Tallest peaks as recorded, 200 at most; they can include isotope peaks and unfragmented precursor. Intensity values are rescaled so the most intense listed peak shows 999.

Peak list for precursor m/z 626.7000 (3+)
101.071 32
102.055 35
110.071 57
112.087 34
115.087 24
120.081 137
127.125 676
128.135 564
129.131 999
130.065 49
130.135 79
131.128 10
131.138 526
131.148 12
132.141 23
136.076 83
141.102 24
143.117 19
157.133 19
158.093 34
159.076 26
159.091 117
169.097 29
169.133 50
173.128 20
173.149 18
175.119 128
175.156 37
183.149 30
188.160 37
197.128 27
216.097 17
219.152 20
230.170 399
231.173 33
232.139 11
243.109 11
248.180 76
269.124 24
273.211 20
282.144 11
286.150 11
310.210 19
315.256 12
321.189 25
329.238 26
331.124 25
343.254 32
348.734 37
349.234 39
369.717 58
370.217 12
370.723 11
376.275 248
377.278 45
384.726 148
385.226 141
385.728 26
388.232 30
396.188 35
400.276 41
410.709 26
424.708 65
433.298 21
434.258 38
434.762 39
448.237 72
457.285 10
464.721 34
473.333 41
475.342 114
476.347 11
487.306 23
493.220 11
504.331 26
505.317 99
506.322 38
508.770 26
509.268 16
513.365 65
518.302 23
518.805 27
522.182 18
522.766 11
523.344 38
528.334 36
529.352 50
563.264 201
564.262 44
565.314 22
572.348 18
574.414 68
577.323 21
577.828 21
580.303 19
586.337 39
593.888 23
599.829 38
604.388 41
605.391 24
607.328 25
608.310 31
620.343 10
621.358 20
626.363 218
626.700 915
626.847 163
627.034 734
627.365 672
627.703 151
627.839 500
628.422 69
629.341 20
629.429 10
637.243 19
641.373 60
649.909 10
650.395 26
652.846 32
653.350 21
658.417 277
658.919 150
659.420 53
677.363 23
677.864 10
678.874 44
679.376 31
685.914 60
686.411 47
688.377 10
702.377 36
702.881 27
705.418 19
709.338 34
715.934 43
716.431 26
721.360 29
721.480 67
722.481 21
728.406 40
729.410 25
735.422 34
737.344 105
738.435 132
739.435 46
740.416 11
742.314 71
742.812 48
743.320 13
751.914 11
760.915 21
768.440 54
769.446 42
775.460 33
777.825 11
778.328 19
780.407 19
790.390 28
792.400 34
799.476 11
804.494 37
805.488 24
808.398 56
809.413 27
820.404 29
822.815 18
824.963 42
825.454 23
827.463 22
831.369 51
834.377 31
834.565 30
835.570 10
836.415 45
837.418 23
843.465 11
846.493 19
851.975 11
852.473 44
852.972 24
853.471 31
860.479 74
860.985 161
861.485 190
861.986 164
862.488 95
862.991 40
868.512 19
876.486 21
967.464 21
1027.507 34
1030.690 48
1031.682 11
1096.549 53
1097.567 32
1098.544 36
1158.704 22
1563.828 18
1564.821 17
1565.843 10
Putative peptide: [TMT6plex]-W[Dioxidation]DERPVLFVVK[TMT6plex]
Est. probability: 90%
Chemical formula: C83[13C]8H142N18[15N]2O22; Bonds covered: 9 of 10; Residues whose order the peaks leave open: P5-V6
Matched peaks: reporter = 129.131 | parent+++ = 626.700 | parent+++ 13C = 627.034 | reporter = 127.125 | parent+++ 13C2 = 627.365 | reporter = 128.135 | reporter = 131.138 | tag ion = 230.170 | y9++ = 658.417 | y1+ = 376.275 | b2+ = 563.264 | parent+++ 13C3 = 627.703 | y9++ 13C = 658.919 | imm(F) = 120.081 | imm(W) = 159.091 | y2+ = 475.342 | reporter = 130.135 | b1+ = 448.237 | y3+ = 574.414 | y4+ = 721.480 | b4++ = 424.708 | y9++ 13C2 = 659.420 | y7+ = 1030.690 | y1+ 13C = 377.278 | b2+ 13C = 564.262 | y10++ = 715.934 | b9++ = 702.377 | imm(E) = 102.055 | b6-NH3+ = 1027.507 | b5-NH3++ = 464.721 | imm(R-NH3) = 112.087 | tag ion 13C = 231.173 | b8++ = 652.846 | y5+ = 834.565 | b9++ 13C = 702.881 | y10++ 13C = 716.431 | y8++ = 593.888 | reporter 13C = 132.141 | b8++ 13C = 653.350 | y4+ 13C = 722.481 | PVL internal = 310.210 | reporter = 131.148 | y2+ 13C = 476.347 | b6++ = 522.766 | b10++ = 751.914 | y5+ 13C = 835.570 | y9-NH3++ = 649.909

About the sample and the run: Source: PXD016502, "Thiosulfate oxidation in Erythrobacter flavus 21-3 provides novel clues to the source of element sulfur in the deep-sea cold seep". The sample was prepared from Qipengyuania flava. Recorded for this sample: strain: 21-3; genome: CP032228; material: cells; genotype: wild type; medium: 2216E marine broth in artificial seawater. Digest: trypsin. The mass spectrometer used was Q Exactive Plus, with HCD as the fragmentation method.